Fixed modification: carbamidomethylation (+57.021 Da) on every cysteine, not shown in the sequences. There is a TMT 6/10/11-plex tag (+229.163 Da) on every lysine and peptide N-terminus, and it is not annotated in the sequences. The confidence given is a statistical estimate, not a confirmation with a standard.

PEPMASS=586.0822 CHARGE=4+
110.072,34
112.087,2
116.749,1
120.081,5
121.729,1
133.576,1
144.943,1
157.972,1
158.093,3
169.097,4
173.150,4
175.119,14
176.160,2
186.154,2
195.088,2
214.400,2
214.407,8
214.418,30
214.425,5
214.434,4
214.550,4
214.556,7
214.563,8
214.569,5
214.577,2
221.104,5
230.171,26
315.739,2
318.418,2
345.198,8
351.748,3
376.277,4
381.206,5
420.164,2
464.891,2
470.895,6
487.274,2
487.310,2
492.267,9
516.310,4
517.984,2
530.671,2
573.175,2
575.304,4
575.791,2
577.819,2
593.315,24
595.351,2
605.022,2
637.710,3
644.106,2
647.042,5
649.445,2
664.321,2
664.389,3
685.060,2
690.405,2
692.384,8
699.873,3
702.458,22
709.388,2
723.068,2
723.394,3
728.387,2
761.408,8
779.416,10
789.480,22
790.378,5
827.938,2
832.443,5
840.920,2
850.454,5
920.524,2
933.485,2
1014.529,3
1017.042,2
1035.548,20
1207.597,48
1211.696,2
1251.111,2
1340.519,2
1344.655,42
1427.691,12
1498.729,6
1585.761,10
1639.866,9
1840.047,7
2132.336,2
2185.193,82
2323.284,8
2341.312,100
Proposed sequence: KDIESYKSGSGVNNR
Chance of being right: 0.90
Monoisotopic mass: 2340.3006 Da
Explained intensity: 27%
Bonds covered: 7 of 14
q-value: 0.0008
Protein match: Golgi SNAP receptor complex member 1 (GOSR1, O95249)
Residues: 144-158
Organism: Homo sapiens
Precursor neutral mass: 2340.300 Da
Order not shown by the fragments: K1-D2, I3-S5, Y6-K7, S8-G11
Peak assignments:
  2341.312 prec+
  230.171 whole tag
  702.458 b2+
  175.119 y1+
  1639.866 y13+
  1840.047 b11+
  647.042 b12+++
  790.378 y8+
  516.310 b5++
  158.093 y1-NH3+
  517.984 b7+++
  920.524 b11++
  112.087 imm(R-NH3)
  685.060 b13+++
  723.068 b14+++

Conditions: The material is from Homo sapiens. Conditions of this sample: strain: iPSC line with NKX2-1 GFP and SFTPC tdTomato reporters; material: iPSC-derived alveolar epithelial type 2 cells; genotype: doxycycline-inducible KRAS G12D in AAVS1; extract: whole proteome; tmt mix: doxycycline vs vehicle. Proteolysis was carried out with trypsin. The mass spectrometer was Q Exactive HF-X. The software merged each recognised isotope cluster into one peak at charge 1.